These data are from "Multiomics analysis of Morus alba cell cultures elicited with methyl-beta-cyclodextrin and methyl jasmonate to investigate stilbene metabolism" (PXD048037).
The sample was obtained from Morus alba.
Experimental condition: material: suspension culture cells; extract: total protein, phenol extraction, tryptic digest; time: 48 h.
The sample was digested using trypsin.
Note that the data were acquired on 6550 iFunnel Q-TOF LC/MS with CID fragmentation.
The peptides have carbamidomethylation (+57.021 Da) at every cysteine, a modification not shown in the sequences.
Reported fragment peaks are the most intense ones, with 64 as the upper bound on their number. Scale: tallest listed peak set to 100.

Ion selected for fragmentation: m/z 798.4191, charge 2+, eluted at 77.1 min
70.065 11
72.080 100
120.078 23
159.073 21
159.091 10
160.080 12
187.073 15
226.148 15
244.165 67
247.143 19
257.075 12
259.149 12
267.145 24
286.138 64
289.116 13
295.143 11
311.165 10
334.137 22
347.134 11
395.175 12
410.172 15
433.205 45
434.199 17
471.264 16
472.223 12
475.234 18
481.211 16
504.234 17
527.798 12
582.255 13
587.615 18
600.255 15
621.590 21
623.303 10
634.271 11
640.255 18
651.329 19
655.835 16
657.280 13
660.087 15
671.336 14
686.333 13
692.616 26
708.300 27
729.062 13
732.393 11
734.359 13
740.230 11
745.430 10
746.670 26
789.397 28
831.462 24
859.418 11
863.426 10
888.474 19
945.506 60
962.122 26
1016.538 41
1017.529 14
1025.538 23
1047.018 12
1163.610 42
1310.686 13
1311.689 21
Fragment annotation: 244.165 [y(2)] | 831.462 [y(7)] | 888.474 [y(8)] | 945.506 [y(9)] | 1016.538 [y(10)] | 1163.610 [y(11)] | 1310.686 [y(12)] | 655.835 [y(12)^2] | 187.073 [b(2)] | 286.138 [b(3)] | 433.205 [b(4)] | 732.393 [y(14)-NH3^2] | 789.397 [precursor-H2O^2] | 247.143 [internal VF] | 295.143 [internal FF] | 70.065 [P immonium] | 72.080 [V immonium] | 120.078 [F immonium]
What it could be: {"DAVFFAGGPVYDIPK": "90%"}
Mods: none
Share of listed intensity explained: 46%
Backbone bonds with an ion: 8 of 14
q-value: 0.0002
From protein: Peroxidase (L484_013081, W9RCB0)